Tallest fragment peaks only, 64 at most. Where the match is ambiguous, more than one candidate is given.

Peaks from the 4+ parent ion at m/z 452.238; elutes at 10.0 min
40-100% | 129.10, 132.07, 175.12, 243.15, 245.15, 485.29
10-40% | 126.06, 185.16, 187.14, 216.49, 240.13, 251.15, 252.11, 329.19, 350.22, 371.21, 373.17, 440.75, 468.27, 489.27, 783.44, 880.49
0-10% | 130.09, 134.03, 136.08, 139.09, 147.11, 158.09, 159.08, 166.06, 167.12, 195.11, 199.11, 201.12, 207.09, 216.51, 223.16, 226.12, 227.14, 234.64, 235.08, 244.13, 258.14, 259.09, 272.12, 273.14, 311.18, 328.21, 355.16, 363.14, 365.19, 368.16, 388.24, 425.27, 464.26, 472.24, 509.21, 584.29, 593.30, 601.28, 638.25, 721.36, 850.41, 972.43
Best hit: VLHNEQEVEKDPGRR
ID confidence: 99%
Molecular formula: C75H124N26O26
Monoisotopic mass: 1804.9180 Da
Intensity explained: 41%
Bond coverage: 8 of 14
Observed mass: 1804.923 Da
Order taken from the database: V1-H3, V8-D11, G13-R14
Ions assigned:
130.09  y_3^3
158.09  y_1-NH3
175.12  y_1
185.16  a_2
234.64  y_4-NH3^2
243.15  y_4^2
311.18  int. PGR
350.22  b_3
355.16  int. EKD-H2O
365.19  int. LHN
371.21  y_3-NH3
373.17  int. EKD
388.24  y_3
464.26  b_4
468.27  y_4-NH3
472.24  int. VEKD
485.29  y_4
509.21  int. HNEQ
593.30  b_5
721.36  b_6
850.41  b_7

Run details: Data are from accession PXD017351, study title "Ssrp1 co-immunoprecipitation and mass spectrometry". Organism(s): Mus musculus. Experimental condition: strain: E14 embryonic stem cells; material: cells; treatment: bait: 3HA-Ssrp1; extract: anti-HA immunoprecipitation. Protein cleavage by trypsin. Spectra were recorded on Q Exactive using HCD fragmentation.